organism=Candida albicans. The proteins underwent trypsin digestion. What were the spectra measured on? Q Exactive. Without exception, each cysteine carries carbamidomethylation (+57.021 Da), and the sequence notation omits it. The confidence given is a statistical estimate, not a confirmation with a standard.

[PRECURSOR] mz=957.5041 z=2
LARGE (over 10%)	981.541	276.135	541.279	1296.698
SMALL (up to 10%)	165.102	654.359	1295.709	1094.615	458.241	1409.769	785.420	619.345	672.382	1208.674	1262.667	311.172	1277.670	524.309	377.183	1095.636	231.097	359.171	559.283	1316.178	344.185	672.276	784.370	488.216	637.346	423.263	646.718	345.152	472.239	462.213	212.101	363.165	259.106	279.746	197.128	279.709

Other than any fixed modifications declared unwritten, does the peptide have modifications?
No, none to report.

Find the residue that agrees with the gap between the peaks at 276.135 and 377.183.
The residue matching the gap of 101.048 is threonine (T), residue mass 101.048.

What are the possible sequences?
FQTELSNIPVNFTIYK (99%)

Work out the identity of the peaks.
197.128 internal PV | 231.097 internal TE | 259.106 b2-17 | 276.135 b2 | 311.172 internal PVN | 344.185 internal TEL | 359.171 b3-18 | 363.165 internal NFT | 377.183 b3 | 423.263 y3 | 458.241 internal PVNF | 472.239 internal QTEL | 488.216 b4-18 | 524.309 y4 | 785.420 y6 | 981.541 y8 | 1208.674 y10 | 1295.709 y11

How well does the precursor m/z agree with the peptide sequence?
Computed m/z 957.5040, giving +0.1 ppm error.

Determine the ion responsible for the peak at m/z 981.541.
You are looking at y8 at m/z 981.541, which corresponds to the last 8 residues (PVNFTIYK), charge 1+.